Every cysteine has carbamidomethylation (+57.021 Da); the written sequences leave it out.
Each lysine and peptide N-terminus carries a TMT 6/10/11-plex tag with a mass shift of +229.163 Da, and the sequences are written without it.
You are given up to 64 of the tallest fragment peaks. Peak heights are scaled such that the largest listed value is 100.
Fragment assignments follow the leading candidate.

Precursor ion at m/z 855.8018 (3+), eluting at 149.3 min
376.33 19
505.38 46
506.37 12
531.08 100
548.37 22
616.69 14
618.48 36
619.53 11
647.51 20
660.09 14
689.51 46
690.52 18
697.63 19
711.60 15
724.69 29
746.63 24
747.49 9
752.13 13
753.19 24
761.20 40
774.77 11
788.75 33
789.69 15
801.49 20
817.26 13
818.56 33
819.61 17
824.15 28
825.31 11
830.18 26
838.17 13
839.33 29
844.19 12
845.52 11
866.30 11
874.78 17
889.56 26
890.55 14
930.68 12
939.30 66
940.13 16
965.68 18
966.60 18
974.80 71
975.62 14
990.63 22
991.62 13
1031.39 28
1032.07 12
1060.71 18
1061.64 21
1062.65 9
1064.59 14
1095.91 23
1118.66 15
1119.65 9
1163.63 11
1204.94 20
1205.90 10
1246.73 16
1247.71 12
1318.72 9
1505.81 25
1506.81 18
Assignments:
376.33	y1 +K
505.38	y2 +E
618.48	y3 +I
689.51	y4 +A
818.56	y5 +E
889.56	y6 +A
990.63	y7 +T
1061.64	y8 +A
1118.66	y9 +G
1505.81	y13
711.60	b4
1060.71	b7 +FSD
531.08	b7++
616.69	b9++ +GN
1318.72	b10 +S
660.09	b10++
724.69	b11++ +Q[Deamidated]
753.19	b12++ +G
788.75	b13++ +A
839.33	b14++ +T
874.78	b15++ +A
939.30	b16++ +E
974.80	b17++ +A
1031.39	b18++ +I
1095.91	b19++ +E
801.49	y5-NH3
845.52	y15-H2O++
830.18	b14-H2O++
965.68	b17-H2O++
506.37	y2 isotope
619.53	y3 isotope
690.52	y4 isotope
819.61	y5 isotope
890.55	y6 isotope
991.62	y7 isotope
1062.65	y8 isotope
1119.65	y9 isotope
1506.81	y13 isotope
Top candidate: RVLLFSDGNSQ[Deamidated]GATAEAIEK
Estimated confidence: 35%
Competing matches: RVLLFSDGN[Deamidated]SQGATAEAIEK [30%]
These differ only in where the modification sits.

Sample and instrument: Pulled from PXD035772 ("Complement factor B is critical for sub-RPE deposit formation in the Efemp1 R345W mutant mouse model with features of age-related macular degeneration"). Sampled organism(s): Mus musculus. Proteolysis: trypsin. Fragment spectra were generated by CID and measured on Orbitrap Fusion Lumos. Fragment tolerance: 0.5 m/z.